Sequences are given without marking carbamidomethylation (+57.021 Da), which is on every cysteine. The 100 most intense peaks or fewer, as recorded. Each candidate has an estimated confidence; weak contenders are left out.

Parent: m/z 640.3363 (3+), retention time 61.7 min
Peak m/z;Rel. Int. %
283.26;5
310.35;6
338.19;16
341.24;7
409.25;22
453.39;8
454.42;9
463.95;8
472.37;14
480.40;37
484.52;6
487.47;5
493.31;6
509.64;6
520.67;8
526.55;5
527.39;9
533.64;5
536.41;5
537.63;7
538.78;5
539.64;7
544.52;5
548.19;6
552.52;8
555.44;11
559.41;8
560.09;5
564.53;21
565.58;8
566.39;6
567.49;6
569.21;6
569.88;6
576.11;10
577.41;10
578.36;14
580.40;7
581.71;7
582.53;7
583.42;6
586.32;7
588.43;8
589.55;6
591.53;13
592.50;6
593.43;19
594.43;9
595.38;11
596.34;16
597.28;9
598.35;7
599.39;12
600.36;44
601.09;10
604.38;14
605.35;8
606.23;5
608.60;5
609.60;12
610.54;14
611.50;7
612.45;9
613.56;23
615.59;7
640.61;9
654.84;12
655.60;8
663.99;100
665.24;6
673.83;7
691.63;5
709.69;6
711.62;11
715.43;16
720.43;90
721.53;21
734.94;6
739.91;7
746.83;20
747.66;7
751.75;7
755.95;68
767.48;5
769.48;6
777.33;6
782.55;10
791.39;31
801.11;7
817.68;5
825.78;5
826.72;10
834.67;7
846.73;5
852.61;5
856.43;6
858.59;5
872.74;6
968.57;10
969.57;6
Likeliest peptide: [Gln->pyro-Glu]-QLLAALAQSNHDTTPTVR
Estimated confidence: almost certain
Calculated mass: 1917.9908 Da; Precursor error: -2.0 ppm; Share of listed intensity explained: 40%; Cleavages seen: 7 of 17; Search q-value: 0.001; Order not fixed by the main ion series: Q1-L3, A7-Q8, N10-T14, P15-R18
Fragment matches:
y4	472.37
y9²⁺	520.67
y10²⁺	564.53
y12²⁺	663.99
y13²⁺	720.43
y14²⁺	755.95
y15²⁺	791.39
b3	338.19
b4	409.25
b5	480.40
b6	593.43
y15-H2O²⁺	782.55
b14-H2O²⁺	715.43
y10-H2O²⁺ or y5-H2O	555.44
b6 isotope	594.43

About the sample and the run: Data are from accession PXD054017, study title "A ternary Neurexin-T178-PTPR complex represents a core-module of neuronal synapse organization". Organisms in this study: Mus musculus and Rattus norvegicus. Experimental condition: material: brain membrane fraction; treatment: affinity purification with anti-CAC1A; method: Orbitrap Elite, CID top10. Enzyme: trypsin. The experiment used CID for fragmentation. Fragment tolerance: 0.5 m/z.